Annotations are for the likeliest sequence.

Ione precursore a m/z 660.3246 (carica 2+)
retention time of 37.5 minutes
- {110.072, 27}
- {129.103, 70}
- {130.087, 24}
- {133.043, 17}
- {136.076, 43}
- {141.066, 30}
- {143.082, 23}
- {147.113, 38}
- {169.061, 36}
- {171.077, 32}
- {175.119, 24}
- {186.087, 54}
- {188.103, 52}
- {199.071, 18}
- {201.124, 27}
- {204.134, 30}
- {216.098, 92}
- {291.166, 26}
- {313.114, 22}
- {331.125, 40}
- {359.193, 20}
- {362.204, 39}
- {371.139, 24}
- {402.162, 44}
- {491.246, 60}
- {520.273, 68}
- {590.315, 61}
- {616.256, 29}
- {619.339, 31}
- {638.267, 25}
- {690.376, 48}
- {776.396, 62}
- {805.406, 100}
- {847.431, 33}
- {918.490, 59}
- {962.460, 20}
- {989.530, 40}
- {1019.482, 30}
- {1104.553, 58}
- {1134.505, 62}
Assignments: 129.103 y1-H2O+ | 130.087 y1-NH3+ | 147.113 y1+ | 188.103 a2+ | 199.071 b2-NH3+ | 216.098 b2+ | 313.114 b3-H2O+ | 331.125 b3+ | 402.162 b4+ | 520.273 y5+ | 619.339 y6+ | 690.376 y7+ | 805.406 y8+ | 918.490 y9+ | 989.530 y10+ | 1104.553 y11+
Best match: NTDALDAVGNTTK [0.99]
Modified residues: none
Chemical formula: C53H90N16O23
Monoisotopic mass: 1318.6365 Da
Precursor error: -1.4 ppm
Backbone bonds with an ion: 8 of 12
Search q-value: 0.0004
Protein match: K(+)-insensitive pyrophosphate-energized proton pump (hppA, A0ABX6EN50)
Order taken from the database: N1-T2, G9-T12

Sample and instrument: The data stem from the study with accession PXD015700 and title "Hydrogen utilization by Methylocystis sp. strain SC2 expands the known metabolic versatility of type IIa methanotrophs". The analysed material came from Methylocystis hydrogenophila. Digestion of the proteins employed trypsin. Mass spectrometer: Q Exactive.